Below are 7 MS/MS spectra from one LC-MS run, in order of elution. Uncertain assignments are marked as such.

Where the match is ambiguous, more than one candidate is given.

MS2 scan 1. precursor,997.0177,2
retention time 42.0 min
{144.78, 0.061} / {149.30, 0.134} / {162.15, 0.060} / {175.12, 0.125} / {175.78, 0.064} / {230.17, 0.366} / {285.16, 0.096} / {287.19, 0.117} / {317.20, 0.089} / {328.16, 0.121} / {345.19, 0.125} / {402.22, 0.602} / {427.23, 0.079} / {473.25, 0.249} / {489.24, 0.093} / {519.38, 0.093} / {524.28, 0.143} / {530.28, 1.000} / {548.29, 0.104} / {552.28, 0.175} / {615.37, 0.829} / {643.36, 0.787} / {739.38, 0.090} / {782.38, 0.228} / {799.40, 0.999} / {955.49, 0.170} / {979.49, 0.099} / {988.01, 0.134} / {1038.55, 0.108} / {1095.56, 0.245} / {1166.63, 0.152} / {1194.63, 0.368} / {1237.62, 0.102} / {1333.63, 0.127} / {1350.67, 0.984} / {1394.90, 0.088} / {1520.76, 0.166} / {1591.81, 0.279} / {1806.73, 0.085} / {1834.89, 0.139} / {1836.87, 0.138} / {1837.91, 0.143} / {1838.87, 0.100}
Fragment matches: y1 = 175.12, whole tag = 230.17, internal QGV = 285.16, b1 = 287.19, y3-NH3 = 328.16, y3 = 345.19, b2 = 402.22, b3 = 473.25, y5 = 489.24, b4 = 530.28, internal P[Oxidation]GPQGV = 552.28, a5 = 615.37, b5 = 643.36, y9-NH3 = 782.38, y9 = 799.40, y11 = 955.49, precursor-H2O²⁺ = 988.01, b10 = 1095.56, a11 = 1166.63, b11 = 1194.63, y14 = 1237.62, y15-NH3 = 1333.63, y15 = 1350.67, y17 = 1520.76, y18 = 1591.81
Peptide matches:
1) [TMT6plex]-GDAGLP[Oxidation]GPQGVPGGVGSP[Oxidation]GR | favoured, 75%

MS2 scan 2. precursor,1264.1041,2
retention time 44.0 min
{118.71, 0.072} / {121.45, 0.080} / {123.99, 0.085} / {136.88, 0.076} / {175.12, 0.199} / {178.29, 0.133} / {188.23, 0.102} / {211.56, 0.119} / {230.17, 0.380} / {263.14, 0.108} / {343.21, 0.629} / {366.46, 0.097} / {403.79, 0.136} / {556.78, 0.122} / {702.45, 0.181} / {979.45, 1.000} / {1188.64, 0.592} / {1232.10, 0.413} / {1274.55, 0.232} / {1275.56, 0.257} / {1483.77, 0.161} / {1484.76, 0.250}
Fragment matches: y1 = 175.12, whole tag = 230.17, y3 = 343.21, b2 = 702.45, y9 = 979.45, b6 = 1188.64, b9-CH4SO = 1483.77
Peptide matches:
1) [TMT6plex]-K[TMT6plex]DEELDPM[Oxidation]DPSSYSDAPR as its M+1 isotope | favoured, 80%

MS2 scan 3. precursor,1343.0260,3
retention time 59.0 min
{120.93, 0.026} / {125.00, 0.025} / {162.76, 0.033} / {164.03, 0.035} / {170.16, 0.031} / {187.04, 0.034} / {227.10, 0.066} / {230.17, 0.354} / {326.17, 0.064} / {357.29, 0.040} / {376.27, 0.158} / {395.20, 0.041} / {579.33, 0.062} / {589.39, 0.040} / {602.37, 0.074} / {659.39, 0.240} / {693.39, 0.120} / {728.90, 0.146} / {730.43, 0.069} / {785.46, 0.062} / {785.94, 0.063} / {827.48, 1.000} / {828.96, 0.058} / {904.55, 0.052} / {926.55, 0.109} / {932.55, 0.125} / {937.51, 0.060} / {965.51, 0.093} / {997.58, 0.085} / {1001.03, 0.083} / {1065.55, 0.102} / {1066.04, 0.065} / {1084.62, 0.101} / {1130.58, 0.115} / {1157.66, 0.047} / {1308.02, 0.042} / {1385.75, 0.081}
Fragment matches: internal EP = 227.10, whole tag = 230.17, internal PEV = 326.17, y1 = 376.27, b6²⁺ = 579.33, y3 = 602.37, y4 = 659.39, b8²⁺ = 693.39, b9²⁺ = 728.90, y5 = 730.43, b10²⁺ = 785.46, y6 = 827.48, b11²⁺ = 828.96, a4 = 904.55, y7 = 926.55, b4 = 932.55, b14²⁺ = 965.51, y8 = 997.58, b15²⁺ = 1001.03, b16²⁺ = 1065.55, y9 = 1084.62, b6 = 1157.66, b8 = 1385.75
Peptide matches:
1) [TMT6plex]-ESEK[TMT6plex]PQVEALSSEGAEEPSSSPEVSAVPAGPEK[TMT6plex] as its M+1 isotope | secure, 99%
PTMs: a TMT 6/10/11-plex tag on the N-terminus, a TMT 6/10/11-plex tag on K4 and a TMT 6/10/11-plex tag on K33
Share of listed intensity explained: 84%
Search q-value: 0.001
Organism: Mus musculus

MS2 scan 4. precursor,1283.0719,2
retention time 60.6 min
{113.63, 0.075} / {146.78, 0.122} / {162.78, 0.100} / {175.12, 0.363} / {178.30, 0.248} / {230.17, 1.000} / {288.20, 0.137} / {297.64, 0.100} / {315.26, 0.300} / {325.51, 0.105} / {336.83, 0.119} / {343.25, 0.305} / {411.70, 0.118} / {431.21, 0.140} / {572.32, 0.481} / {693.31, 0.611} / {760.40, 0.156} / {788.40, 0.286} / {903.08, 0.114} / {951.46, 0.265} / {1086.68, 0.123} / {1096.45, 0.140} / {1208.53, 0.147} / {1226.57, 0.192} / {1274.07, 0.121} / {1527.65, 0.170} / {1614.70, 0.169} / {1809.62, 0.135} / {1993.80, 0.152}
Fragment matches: y1 = 175.12, whole tag = 230.17, y2 = 288.20, a1 = 315.26, b1 = 343.25, y3-NH3 = 431.21, b4 = 572.32, y5 = 693.31, a6 = 760.40, b6 = 788.40, b7 = 951.46, y9 = 1096.45, b10 = 1226.57, precursor-NH3²⁺ = 1274.07
Peptide matches:
1) [TMT6plex]-LGGDSEYSSTLENSSDNMC[Carbamidomethyl]IR as its M+1 isotope | favoured, 65%
2) [TMT6plex]-LGGDSEYSSTLEN[Deamidated]SSDNMC[Carbamidomethyl]IR | outside chance, 10%
The 1 Da shift has two readings: isotope or deamidation.

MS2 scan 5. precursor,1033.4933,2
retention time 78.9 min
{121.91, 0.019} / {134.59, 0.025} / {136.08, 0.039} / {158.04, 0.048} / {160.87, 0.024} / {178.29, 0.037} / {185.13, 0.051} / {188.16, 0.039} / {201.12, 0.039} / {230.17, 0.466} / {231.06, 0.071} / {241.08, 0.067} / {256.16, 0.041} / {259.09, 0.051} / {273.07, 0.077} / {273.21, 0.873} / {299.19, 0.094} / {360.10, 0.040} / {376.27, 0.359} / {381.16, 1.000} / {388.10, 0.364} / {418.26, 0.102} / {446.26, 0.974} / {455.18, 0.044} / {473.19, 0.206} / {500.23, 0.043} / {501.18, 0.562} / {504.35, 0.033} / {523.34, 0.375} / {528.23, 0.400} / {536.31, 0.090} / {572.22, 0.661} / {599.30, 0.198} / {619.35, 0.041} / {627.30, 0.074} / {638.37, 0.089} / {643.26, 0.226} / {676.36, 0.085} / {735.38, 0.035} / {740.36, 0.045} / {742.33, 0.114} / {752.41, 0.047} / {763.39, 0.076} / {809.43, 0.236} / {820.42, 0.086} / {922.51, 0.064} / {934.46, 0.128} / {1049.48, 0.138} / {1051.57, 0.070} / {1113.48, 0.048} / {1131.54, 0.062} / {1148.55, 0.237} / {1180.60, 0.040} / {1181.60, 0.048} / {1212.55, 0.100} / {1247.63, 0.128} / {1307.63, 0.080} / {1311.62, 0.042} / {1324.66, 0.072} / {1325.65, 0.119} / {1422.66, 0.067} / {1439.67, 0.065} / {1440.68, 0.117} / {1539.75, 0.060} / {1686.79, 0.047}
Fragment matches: whole tag = 230.17, y1 = 376.27, b1 = 381.16, a2 = 500.23, y2 = 523.34, b2 = 528.23, a3 = 599.30, b3 = 627.30, y3 = 638.37, b4 = 742.33, y4 = 752.41, y5 = 809.43, y7 = 1051.57, y8 = 1180.60, y8 M+1 = 1181.60, y10-NH3 = 1307.63, y10 = 1324.66, y11-NH3 = 1422.66
Peptide matches:
1) [TMT6plex]-C[Trioxidation]FVDGSEEIGNDFK[TMT6plex] | probable, 90%
PTMs: a TMT 6/10/11-plex tag on the N-terminus, trioxidation on C1 and a TMT 6/10/11-plex tag on K14
Precursor mass error: +0.2 ppm
Share of listed intensity explained: 36%
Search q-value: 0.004
Organism: Mus musculus

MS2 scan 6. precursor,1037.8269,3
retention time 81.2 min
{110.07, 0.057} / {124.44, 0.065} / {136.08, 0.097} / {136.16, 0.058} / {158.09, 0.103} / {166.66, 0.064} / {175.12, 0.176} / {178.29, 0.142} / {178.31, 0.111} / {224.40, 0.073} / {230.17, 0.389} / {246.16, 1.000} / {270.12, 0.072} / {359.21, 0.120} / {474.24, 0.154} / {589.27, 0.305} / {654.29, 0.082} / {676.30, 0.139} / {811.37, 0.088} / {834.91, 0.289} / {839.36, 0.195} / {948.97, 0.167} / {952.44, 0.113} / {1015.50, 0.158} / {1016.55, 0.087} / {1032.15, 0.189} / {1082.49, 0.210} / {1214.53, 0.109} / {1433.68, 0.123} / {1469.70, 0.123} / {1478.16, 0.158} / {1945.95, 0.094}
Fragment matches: Imm-Y = 136.08, y1-NH3 = 158.09, y1 = 175.12, whole tag = 230.17, y2 = 246.16, b1 = 359.21, b2 = 474.24, b3 = 589.27, b4 = 676.30, y12²⁺ = 834.91, b5 = 839.36, y14²⁺ = 948.97, b6 = 952.44, y9 = 1082.49, b8 = 1214.53
Peptide matches:
1) [TMT6plex]-EDDSYLFDLDNK[TMT6plex]DGEVYC[Carbamidomethyl]IDAR as its M+1 isotope | secure, 99%
PTMs: a TMT 6/10/11-plex tag on the N-terminus, a TMT 6/10/11-plex tag on K12 and carbamidomethylation on C18
Share of listed intensity explained: 67%
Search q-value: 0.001

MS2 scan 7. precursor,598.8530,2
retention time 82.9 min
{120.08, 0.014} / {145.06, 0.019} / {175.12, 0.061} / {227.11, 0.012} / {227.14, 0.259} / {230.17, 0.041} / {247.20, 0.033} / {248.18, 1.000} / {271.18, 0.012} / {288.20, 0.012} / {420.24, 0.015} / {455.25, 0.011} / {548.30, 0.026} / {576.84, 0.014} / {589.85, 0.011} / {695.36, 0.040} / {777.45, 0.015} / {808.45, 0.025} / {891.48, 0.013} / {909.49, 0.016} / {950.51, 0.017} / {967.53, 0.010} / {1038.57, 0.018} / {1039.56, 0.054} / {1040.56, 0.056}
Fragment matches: Imm-F = 120.08, y1 = 175.12, whole tag = 230.17, y2-NH3 = 271.18, y2 = 288.20, b1 = 420.24, b2 = 548.30, precursor-H2O²⁺ = 589.85, b3 = 695.36, y6 = 777.45, b4 = 808.45, b5-H2O = 891.48, b5 = 909.49
Peptide matches:
1) [TMT6plex]-W[Trp->Kynurenin]QFLTLR | uncertain, 40%

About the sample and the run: The study's record names Homo sapiens and Mus musculus. The sample: method: TMT isobaric labelling, high pH reversed-phase fractionation, nanoLC-MS/MS DDA; fraction: fraction 7. Protease: trypsin. Peptide fragmentation: HCD.